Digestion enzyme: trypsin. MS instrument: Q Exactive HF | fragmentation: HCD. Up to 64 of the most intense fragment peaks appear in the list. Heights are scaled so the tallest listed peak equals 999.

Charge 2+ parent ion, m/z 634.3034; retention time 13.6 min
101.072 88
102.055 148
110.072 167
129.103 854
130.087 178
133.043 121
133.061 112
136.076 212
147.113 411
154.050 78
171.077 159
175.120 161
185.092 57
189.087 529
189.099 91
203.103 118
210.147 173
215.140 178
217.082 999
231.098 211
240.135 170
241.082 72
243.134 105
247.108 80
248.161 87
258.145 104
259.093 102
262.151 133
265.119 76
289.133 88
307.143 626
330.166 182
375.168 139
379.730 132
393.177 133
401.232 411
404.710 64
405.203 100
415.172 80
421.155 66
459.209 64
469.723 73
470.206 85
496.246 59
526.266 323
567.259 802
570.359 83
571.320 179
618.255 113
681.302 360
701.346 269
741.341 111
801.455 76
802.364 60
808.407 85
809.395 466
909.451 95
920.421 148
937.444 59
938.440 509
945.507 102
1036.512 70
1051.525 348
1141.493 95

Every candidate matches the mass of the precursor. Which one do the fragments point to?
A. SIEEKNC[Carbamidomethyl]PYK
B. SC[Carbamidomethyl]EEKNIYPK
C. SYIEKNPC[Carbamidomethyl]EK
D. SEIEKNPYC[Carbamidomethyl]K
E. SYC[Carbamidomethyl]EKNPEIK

D, peptide SEIEKNPYC[Carbamidomethyl]K.

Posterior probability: 0.99
Peak annotations:
102.06	immonium E
129.10	y1-H2O
130.09	y1-NH3
133.04	immonium C(cam)
136.08	immonium Y
147.11	y1
189.09	a2
215.14	int(EI-CO)
217.08	b2
240.14	int(EK-H2O)
243.13	int(EI)
258.15	int(EK)
289.13	y2-H2O
307.14	y2
330.17	b3
375.17	int(NPY)
405.20	y6++
421.16	int(PYC[Carbamidomethyl])
459.21	b4
469.72	y7++
470.21	y3
526.27	y8++
567.26	y4
681.30	y5
701.35	b6
809.40	y6
920.42	y7-H2O
938.44	y7
1051.53	y8